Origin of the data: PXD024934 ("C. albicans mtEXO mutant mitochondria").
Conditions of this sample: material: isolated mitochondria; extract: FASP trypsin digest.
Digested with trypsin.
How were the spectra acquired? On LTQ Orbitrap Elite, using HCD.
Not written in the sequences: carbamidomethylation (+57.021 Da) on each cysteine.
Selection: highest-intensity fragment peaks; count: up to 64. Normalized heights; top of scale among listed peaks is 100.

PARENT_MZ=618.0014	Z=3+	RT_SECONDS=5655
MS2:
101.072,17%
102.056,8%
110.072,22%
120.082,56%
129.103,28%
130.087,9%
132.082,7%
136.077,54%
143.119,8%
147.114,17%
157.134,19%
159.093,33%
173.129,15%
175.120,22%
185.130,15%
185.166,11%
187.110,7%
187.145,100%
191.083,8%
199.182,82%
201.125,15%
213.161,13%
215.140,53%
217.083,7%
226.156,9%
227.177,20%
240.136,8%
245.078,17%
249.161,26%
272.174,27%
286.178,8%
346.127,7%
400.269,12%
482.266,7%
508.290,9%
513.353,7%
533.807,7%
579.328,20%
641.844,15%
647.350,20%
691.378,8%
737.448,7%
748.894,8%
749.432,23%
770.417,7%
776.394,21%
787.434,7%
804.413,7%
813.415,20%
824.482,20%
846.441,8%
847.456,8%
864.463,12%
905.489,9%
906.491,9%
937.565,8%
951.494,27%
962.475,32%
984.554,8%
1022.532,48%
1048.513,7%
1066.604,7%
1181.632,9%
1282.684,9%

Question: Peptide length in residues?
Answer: Its length is 16 residues.

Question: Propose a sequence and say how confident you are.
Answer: {"LIEDVTDELSSHLKPR": "99%"}

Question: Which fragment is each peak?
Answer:
Imm-E 102.06
Imm-H 110.07
y1 175.12
a2 199.18
b2 227.18
y2 272.17
internal-TDE 346.13
y3 400.27
y4 513.35
y9^2 533.81
y11^2 641.84
y12^2 691.38
y6 737.45
y13^2 748.89
y14-H2O^2 804.41
y14^2 813.42
y7 824.48
y8 937.57
y9 1066.60
y10 1181.63
y11 1282.68
Probably mixed in: TLASDGIAGLYR/2 at m/z 618.84, with b2 215.14, b3 286.18, y4 508.29, y5 579.33, y7 749.43, y8 864.46, y9 951.49, y10 1022.53